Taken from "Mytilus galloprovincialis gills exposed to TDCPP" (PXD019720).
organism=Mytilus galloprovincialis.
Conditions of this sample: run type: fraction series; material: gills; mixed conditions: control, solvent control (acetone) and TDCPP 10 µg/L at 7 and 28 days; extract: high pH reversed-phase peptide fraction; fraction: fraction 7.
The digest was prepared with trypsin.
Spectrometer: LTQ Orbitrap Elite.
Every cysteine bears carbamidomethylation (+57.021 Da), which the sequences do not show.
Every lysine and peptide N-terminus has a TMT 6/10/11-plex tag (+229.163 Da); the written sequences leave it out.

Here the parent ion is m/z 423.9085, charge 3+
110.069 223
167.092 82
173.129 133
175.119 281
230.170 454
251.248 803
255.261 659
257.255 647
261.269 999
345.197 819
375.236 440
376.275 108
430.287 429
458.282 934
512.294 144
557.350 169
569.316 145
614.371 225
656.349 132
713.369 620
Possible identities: {"DIVGSGHSIR": 0.99}
Chemical formula: C51[13C]4H93N16[15N]O17
Theoretical neutral mass: 1268.7040 Da
Cleavages seen: 8 of 9
Order not fixed by the main ion series: S8-I9
Matched peaks: 110.069 imm H; 175.119 y1; 230.170 cleaved tag; 345.197 b1; 375.236 y3; 430.287 a2; 458.282 b2; 512.294 y4; 557.350 b3; 569.316 y5; 614.371 b4; 656.349 y6; 713.369 y7